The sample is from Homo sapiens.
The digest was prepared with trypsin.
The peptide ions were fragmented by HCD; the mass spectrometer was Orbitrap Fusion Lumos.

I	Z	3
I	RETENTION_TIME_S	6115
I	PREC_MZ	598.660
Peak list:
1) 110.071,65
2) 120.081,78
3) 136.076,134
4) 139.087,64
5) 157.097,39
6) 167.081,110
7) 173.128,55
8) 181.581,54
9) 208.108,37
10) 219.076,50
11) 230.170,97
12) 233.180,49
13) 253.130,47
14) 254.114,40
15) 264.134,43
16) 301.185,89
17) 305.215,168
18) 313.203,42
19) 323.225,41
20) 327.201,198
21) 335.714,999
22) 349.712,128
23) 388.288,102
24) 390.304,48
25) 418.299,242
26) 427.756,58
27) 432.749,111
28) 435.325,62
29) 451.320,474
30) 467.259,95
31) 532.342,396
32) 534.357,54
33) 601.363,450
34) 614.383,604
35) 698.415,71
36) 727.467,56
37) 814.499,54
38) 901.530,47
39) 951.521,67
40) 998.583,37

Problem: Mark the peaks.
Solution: y1 at 451.32 | y2 at 614.38 | y3 at 727.47 | y4 at 814.50 | y5 at 901.53 | y6 at 998.58 | b1 at 418.30 | b2 at 532.34 | b3-H3PO4 at 601.36 | b4-H3PO4 at 698.42 | a1 at 390.30 | Imm-Y at 136.08 | cleaved tag at 305.22

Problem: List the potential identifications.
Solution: {"(tmtpro)-LNS(ph)PPSSIYK(tmtpro)": 0.99}